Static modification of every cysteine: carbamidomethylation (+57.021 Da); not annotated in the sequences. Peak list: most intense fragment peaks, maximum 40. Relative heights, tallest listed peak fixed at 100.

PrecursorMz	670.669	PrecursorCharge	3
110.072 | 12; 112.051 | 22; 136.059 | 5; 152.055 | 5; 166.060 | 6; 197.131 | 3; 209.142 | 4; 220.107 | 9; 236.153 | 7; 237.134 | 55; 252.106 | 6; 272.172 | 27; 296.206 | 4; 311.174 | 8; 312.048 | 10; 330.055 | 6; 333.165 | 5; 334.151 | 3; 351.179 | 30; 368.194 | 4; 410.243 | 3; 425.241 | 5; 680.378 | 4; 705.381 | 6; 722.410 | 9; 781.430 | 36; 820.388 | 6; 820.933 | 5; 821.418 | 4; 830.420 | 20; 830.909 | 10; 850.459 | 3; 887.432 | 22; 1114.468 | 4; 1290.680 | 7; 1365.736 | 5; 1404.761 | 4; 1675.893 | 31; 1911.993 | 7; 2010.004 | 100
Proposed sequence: VHNPVVESSIQPQRS[Phospho]PR (prob. 0.90)
Elemental formula: C82H137N28O29P
Bond coverage: 4 of 16
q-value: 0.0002
Neutral mass: 2008.985 Da
Order taken from the database: V1-H2, P4-Q11, P12-S15, P16-R17
What each peak is: 110.072 (imm H) | 209.142 (a2) | 237.134 (b2) | 272.172 (y2) | 311.174 (int NPV) | 333.165 (b3-H2O) | 334.151 (b3-NH3) | 351.179 (b3) | 410.243 (int NPVV) | 425.241 (int PVVE) | 722.410 (y6-H3PO4) | 781.430 (y14-H3PO4++) | 820.388 (y6) | 820.933 (b15-H3PO4++) | 821.418 (y14-H2O++) | 830.420 (y14++) | 850.459 (y7-H3PO4) | 887.432 (y15++) | 1365.736 (y12-H3PO4) | 1675.893 (y15-H3PO4) | 2010.004 (p)

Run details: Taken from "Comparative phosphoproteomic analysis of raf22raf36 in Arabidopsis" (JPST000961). Sample organism: Arabidopsis thaliana. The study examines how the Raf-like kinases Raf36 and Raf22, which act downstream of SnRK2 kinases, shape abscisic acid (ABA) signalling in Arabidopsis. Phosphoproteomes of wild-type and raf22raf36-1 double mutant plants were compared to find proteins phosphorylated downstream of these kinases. The digest was prepared with trypsin. These spectra were measured on TripleTOF 5600.